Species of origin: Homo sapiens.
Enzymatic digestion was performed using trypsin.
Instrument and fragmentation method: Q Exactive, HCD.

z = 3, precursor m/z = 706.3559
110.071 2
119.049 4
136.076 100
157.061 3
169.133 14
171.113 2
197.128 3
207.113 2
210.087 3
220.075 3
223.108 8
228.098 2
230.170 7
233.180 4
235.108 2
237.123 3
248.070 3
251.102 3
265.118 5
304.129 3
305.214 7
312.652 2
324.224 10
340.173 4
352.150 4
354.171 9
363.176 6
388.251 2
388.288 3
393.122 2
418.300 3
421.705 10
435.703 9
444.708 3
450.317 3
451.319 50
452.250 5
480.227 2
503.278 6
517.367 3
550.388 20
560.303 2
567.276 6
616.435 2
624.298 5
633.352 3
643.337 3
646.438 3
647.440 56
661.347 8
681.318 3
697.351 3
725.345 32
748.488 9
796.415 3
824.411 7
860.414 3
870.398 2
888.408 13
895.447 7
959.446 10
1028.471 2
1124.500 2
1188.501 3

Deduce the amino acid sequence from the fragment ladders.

The neutral mass of the precursor (m/z 706.3559, 3+) is 2116.046 Da.

y series read C-terminus first; origin at water plus a proton (19.018):
y1 451.319: +432.301 = K(+304.21)
y2 550.388: +99.069 = V
y3 647.440: +97.052 = P
y4 748.488: +101.048 = T
Last y -> MH+ (whole peptide): 1368.57 = a stretch of undetermined residues

The b series is read from the N-terminus and starts from a proton (1.007):
b1 452.250: +451.243 = M(+15.99) with the terminal +304.21
b2 567.276: +115.026 = D
b3 624.298: +57.022 = G
b4 725.345: +101.047 = T
b5 888.408: +163.063 = Y
b6 959.446: +71.038 = A

Joining the ladders at b 959.446 and y 748.488: 410.13 = a stretch of undetermined residues

Sequence with mass gaps: (tmtpro)-M(ox)DGTYA(410.13 Da)TPVK(tmtpro).

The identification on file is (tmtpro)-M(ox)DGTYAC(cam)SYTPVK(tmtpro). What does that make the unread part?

410.13 = C(cam)SY (calculated 410.126)
Calculated mass 2116.047 Da; observed 2116.046 Da.

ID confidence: confident, 99%
Matched peaks: 451.319 is y1 +K(tmtpro), 550.388 is y2 +V, 647.440 is y3 +P, 324.224 is y3²⁺, 748.488 is y4 +T, 452.250 is b1 +(tmtpro)-M(ox), 567.276 is b2 +D, 624.298 is b3 +G, 725.345 is b4 +T, 888.408 is b5 +Y, 959.446 is b6 +A, 824.411 is y12-H2O²⁺, 503.278 is b2-CH4SO, 560.303 is b3-CH4SO, 661.347 is b4-CH4SO, 870.398 is b5-H2O, 895.447 is b6-CH4SO, 1188.501 is b8-H2O, 697.351 is a4, 860.414 is a5, 169.133 is internal-PV-CO, 197.128 is internal-PV, 207.113 is internal-YA-CO, 220.075 is internal-C(cam)S-CO, 223.108 is internal-SY-CO, 235.108 is internal-YA, 237.123 is internal-TY-CO, 248.070 is internal-C(cam)S, 251.102 is internal-SY, 265.118 is internal-TY, 352.150 is internal-SYT, 136.076 is imm Y, 305.214 is whole tag